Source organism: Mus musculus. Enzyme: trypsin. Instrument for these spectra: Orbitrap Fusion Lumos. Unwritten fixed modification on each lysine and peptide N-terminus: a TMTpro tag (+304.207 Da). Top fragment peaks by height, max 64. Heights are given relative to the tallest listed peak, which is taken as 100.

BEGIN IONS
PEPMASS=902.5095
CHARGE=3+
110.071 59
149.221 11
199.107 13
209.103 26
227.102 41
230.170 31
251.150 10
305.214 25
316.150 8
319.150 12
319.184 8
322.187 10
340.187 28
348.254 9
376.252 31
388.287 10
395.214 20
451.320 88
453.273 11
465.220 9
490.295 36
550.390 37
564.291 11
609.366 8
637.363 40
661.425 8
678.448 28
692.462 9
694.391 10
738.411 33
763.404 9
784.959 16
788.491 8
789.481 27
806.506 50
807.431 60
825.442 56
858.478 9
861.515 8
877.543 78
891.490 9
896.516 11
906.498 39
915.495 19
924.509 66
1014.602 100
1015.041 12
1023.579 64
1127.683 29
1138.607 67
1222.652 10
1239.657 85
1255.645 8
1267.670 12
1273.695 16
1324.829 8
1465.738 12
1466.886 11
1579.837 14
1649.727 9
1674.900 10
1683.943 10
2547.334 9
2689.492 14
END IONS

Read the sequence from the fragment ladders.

Precursor (3+) at m/z 902.5095: neutral mass 2704.507 Da.

y ladder, starting at 19.018 for water plus a proton, read from the C-terminus:
y1 451.320: +432.302 = K(+304.21)
y2 550.390: +99.070 = V
y3 678.448: +128.058 = Q
y4 806.506: +128.058 = Q
y5 877.543: +71.037 = A
y6 1014.602: +137.059 = H
y7 1127.683: +113.081 = L/I
Last y -> MH+ (whole peptide): 1577.83 = an unassigned stretch

b-ion series, N-terminus onward, starting at 1.007 (a proton):
b1 376.252: +375.245 = A with the terminal +304.21
b2 490.295: +114.043 = N
b3 637.363: +147.068 = F
b4 738.411: +101.048 = T
b5 825.442: +87.031 = S
b6 924.509: +99.067 = V
b7 1023.579: +99.070 = V
b8 1138.607: +115.028 = D
b9 1239.657: +101.050 = T
b11 1465.738: +226.081 = a gap that could be E + P

The complement of y 1127.683 lies 113.10 from b 1465.738: L/I

Result: ANFTSVVDT(226.081 Da)LLHAQQVK, incomplete where a mass is shown. Leu and Ile weigh the same, so both are written L.

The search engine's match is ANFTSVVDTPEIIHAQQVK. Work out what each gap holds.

226.081 Da is PE, whose residues add up to 226.095.
Peptide mass: 2704.505 Da (calculated).

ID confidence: confident, 99%
Peaks accounted for:
  451.320 y1
  550.390 y2
  678.448 y3
  806.506 y4
  877.543 y5
  1014.602 y6
  1127.683 y7
  376.252 b1
  490.295 b2
  637.363 b3
  738.411 b4
  825.442 b5
  924.509 b6
  1023.579 b7
  1138.607 b8
  1239.657 b9
  1465.738 b11
  661.425 y3-NH3
  788.491 y4-H2O
  789.481 y4-NH3
  807.431 b5-H2O
  906.498 b6-H2O
  1674.900 b13-NH3
  348.254 a1
  609.366 a3
  896.516 a6
  199.107 TP internal
  209.103 HA internal
  227.102 PE internal
  251.150 IH internal
  316.150 VDT internal
  322.187 IHA internal
  340.187 PEI internal
  453.273 PEII internal
  465.220 HAQQ internal
  110.071 Imm-H
  305.214 cleaved tag